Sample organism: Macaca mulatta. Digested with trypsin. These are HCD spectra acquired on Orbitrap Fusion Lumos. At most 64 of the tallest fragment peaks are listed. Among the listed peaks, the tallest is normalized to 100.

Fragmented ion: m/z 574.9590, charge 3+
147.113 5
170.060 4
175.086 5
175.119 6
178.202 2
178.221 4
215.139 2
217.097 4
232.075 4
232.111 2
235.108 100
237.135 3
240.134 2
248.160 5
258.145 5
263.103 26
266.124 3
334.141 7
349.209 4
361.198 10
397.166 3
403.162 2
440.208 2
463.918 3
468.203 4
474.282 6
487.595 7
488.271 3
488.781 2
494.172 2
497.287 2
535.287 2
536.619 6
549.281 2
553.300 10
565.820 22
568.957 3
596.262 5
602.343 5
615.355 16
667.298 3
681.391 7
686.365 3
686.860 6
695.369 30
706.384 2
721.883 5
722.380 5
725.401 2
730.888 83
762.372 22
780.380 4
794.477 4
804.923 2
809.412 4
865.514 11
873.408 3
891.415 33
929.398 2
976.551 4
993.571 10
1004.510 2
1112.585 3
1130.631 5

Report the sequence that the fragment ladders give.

The precursor's neutral mass is 1721.855 Da, given m/z 574.9590 and charge 3+.

The y series goes from the C-terminus, and its starting value is water plus a proton (19.018):
y1 147.113: +128.095 = K
y2 248.160: +101.047 = T
y3 349.209: +101.049 = T
y5 553.300: +204.091 = a gap consistent with F + G
y6 681.391: +128.091 = K
y7 794.477: +113.086 = L/I
y8 865.514: +71.037 = A
y9 993.571: +128.057 = Q
y10 1130.631: +137.060 = H
From the last y ion to the whole peptide (MH+): 592.23 = a stretch that the mass alone does not identify

The b-ion series, read from the N-terminus, with a start of 1.007 (one proton):
b2 263.103: +262.096 = a gap consistent with D + F, or M + M
b3 334.141: +71.038 = A
b4 494.172: +160.031 = C(+57.02)
b ion 929.398: +435.226 = a stretch that the mass alone does not identify

Joining the ladders at b 494.172 and y 1130.631: 99.07 = V

These singly charged ions give only part of the sequence: {262.096}AC(cam)VHQALK{204.091}TTK. Mass does not tell L from I, so L stands for either.

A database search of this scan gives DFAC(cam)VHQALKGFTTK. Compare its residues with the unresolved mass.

DF weighs 262.095, for the gap of 262.096.
GF weighs 204.090, for the gap of 204.091.
Peptide mass: 1721.856 Da (calculated).

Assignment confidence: high, 99%
Peak assignments: y1 = 147.11, int(AC(cam)) = 232.08, a2 = 235.11, int(VH) = 237.14, y2 = 248.16, b2 = 263.10, int(HQ) = 266.12, b3 = 334.14, y3 = 349.21, int(C(cam)VH) = 397.17, y12^3+ = 463.92, int(AC(cam)VH) = 468.20, y13^3+ = 487.60, y9-NH3^2+ = 488.78, b4 = 494.17, y9^2+ = 497.29, y5-H2O = 535.29, y14^3+ = 536.62, y5 = 553.30, y10^2+ = 565.82, prec-H2O^3+ = 568.96, y11^2+ = 615.36, y6 = 681.39, y12-H2O^2+ = 686.37, y12-NH3^2+ = 686.86, y12^2+ = 695.37, y13-H2O^2+ = 721.88, y13-NH3^2+ = 722.38, y13^2+ = 730.89, y7 = 794.48, y8 = 865.51, b8 = 929.40, y9-NH3 = 976.55, y9 = 993.57, y10 = 1130.63